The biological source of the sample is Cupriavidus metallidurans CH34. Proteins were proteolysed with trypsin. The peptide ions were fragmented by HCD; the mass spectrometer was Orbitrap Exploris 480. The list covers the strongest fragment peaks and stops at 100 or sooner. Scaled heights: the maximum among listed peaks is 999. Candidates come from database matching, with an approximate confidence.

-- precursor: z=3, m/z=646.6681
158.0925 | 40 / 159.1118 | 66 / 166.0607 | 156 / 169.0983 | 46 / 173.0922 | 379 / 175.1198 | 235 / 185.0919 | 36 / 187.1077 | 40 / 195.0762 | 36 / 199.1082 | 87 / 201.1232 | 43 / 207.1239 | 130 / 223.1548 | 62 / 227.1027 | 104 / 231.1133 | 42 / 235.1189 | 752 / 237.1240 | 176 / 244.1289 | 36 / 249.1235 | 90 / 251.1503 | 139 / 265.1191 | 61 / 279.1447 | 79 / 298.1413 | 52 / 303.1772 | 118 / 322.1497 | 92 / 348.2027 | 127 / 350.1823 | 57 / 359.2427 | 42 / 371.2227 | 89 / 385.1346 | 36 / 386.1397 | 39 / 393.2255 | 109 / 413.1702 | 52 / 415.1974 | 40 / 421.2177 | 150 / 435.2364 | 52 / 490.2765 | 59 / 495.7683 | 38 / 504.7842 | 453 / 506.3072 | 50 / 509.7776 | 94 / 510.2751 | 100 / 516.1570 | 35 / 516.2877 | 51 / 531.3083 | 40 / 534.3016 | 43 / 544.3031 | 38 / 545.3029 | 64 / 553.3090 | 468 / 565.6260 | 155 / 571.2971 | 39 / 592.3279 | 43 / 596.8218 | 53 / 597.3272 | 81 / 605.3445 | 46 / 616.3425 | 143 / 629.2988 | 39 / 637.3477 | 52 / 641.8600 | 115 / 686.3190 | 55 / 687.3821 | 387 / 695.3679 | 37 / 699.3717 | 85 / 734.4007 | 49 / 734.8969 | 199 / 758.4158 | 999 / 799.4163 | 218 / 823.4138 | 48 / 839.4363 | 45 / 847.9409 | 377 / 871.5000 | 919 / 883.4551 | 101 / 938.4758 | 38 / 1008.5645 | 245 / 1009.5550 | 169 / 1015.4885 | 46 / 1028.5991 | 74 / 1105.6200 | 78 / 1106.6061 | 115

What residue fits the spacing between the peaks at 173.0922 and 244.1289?
The step is 71.0367; alanine (A) has residue mass 71.0371 and matches it.

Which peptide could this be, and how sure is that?
TAAPEADVQ(+0.98)VVDRPEAIR (confidence 0.95)

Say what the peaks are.
b2 173.09, y15²⁺ 847.94, y1 175.12, y14²⁺ 799.42, y13²⁺ 734.90, y15³⁺ 565.63, y11²⁺ 641.86, y16²⁺ 883.46, y6²⁺ 371.22, y12²⁺ 699.37, y7-NH3 839.44, y10²⁺ 592.33, y3 359.24, y1-NH3 158.09, b3 244.13